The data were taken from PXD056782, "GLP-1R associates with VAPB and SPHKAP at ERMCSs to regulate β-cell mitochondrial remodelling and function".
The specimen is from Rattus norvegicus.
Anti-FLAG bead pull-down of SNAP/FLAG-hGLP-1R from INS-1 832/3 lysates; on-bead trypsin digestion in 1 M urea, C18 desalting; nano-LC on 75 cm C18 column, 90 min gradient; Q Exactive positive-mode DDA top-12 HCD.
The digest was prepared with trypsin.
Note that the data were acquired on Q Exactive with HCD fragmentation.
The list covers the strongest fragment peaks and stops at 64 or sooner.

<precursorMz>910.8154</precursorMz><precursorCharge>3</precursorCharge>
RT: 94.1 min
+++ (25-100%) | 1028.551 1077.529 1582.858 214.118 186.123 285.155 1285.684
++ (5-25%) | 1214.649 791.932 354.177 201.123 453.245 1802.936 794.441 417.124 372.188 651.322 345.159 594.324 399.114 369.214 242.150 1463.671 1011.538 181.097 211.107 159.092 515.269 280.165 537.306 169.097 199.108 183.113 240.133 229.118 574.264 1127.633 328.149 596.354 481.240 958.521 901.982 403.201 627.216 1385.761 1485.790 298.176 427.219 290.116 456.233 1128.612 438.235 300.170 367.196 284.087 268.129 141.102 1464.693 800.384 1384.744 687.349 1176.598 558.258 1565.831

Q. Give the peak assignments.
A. 367.196 = y(3)+ +GYK, 481.240 = y(4)+ +N, 594.324 = y(5)+ +I, 794.441 = y(7)+ +SI, 1028.551 = y(9)+ +PH, 1214.649 = y(11)+ +SV, 1285.684 = y(12)+ +A, 1384.744 = y(13)+ +V, 1485.790 = y(14)+ +T, 1582.858 = y(15)+ +P, 791.932 = y(15)++, 1802.936 = y(17)+ +GY, 901.982 = y(17)++, 958.521 = y(18)++ +I, 214.118 = b(2)+ +NV, 285.155 = b(3)+ +A, 372.188 = b(4)+ +S, 574.264 = b(6)+ +VC, 687.349 = b(7)+ +L, 1565.831 = y(15)-NH3+, 268.129 = b(3)-NH3+, 354.177 = b(4)-H2O+, 453.245 = b(5)-H2O+, 186.123 = a(2)+, 181.097 = int(PT-H2O), 183.113 = int(TV-H2O), 199.108 = int(PT), 201.123 = int(TV), 242.150 = int(LQ), 280.165 = int(PTV-H2O), 290.116 = int(SVC), 298.176 = int(PTV), 345.159 = int(CLQ), 369.214 = int(PTVA), 403.201 = int(SVCL)

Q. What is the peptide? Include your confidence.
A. NVASVCLQIGYPTVASVPHSIINGYK
P(correct): 0.99
Other candidates: n/a

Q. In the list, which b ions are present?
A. b2, b3, b4, b6 and b7.